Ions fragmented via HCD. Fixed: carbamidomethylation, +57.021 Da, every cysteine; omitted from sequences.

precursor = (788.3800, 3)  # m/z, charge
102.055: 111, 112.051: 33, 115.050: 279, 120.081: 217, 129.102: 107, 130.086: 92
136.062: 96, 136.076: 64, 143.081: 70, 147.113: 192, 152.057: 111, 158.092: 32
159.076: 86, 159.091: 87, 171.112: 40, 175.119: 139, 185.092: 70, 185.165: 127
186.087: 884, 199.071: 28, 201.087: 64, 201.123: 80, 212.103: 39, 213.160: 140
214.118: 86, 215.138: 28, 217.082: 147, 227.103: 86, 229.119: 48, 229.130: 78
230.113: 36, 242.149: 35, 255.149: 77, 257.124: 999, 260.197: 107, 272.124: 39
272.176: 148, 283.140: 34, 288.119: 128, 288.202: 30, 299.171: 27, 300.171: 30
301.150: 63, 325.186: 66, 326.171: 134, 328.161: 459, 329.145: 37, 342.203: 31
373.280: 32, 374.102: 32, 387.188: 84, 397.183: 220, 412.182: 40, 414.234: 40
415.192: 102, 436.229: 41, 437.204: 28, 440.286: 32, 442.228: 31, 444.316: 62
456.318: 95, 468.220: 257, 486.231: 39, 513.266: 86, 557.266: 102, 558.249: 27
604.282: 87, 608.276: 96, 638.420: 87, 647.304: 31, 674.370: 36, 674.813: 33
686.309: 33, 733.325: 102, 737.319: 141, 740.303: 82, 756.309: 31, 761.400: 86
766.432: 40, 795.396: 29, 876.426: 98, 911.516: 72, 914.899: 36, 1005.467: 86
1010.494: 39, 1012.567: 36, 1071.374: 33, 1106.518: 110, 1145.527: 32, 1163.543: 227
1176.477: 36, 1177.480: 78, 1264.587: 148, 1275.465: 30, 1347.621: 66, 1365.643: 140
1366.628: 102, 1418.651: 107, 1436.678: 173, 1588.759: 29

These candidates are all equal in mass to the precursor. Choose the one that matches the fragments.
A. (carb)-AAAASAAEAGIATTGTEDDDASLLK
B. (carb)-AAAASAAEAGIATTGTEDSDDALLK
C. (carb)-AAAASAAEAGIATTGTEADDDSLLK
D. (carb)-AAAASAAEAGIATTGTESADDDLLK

B: (carb)-AAAASAAEAGIATTGTEDSDDALLK. The matched b and y ions number 19 for A, 21 for B, 18 for C and 18 for D.

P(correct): 99%
Explained peaks:
b3: 257.124
b2: 186.087
b4: 328.161
b1: 115.050
b6-H2O: 468.220
y11: 1163.543
b5-H2O: 397.183
y1: 147.113
y14: 1436.678
y12: 1264.587
y13: 1365.643
int(GTE): 288.119
imm. E: 102.055
y10: 1106.518
y14-H2O: 1418.651
y2: 260.197
y1-H2O: 129.102
b7: 557.266
b5: 415.192
y8: 876.426
y1-NH3: 130.086
y7: 761.400
int(AAA): 214.118
y9: 1005.467
int(AS): 159.076
a3: 229.130
int(AA): 143.081
y13-H2O: 1347.621
int(AE): 201.087
int(AAAS): 301.150
y4: 444.316
int(GI): 171.112
b6: 486.231
int(AAE): 272.124
int(AAS-H2O): 212.103
int(AEAG): 329.145
int(AAS): 230.113
y6: 674.370
int(AGI): 242.149
y13-NH3(2+): 674.813
b8: 686.309
y11-H2O: 1145.527
a2: 158.092
y3: 373.280
y16-H2O: 1588.759